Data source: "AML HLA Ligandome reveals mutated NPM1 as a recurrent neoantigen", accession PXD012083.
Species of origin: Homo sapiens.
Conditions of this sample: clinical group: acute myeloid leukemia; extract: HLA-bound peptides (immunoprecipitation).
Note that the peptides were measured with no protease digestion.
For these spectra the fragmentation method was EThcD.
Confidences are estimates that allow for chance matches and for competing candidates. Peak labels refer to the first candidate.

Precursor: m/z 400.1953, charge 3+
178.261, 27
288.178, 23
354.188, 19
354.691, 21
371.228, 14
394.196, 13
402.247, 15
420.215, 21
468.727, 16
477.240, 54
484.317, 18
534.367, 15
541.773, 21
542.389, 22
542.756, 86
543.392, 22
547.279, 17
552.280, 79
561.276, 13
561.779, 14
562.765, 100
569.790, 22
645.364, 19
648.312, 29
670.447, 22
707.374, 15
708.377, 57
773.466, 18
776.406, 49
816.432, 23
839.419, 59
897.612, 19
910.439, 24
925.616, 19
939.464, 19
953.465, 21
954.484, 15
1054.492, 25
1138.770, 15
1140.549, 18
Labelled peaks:
ion	m/z
z5+	648.312
z6+ +K	776.406
z7+ +Y	939.464
z8+ +D	1054.492
b7++	468.727
c4+	552.280
c5+ +R	708.377
c5++	354.691
c6+ +M	839.419
c6++	420.215
c7+ +N	953.465
c7++	477.240
c8++ +M	542.756
c5-H+	707.374
precursor-H2O+++	394.196
Likeliest peptide: QDYKRMNML (confidence 0.99)
Modified residues: none
Taxon: Homo sapiens
Observed mass: 1197.564 Da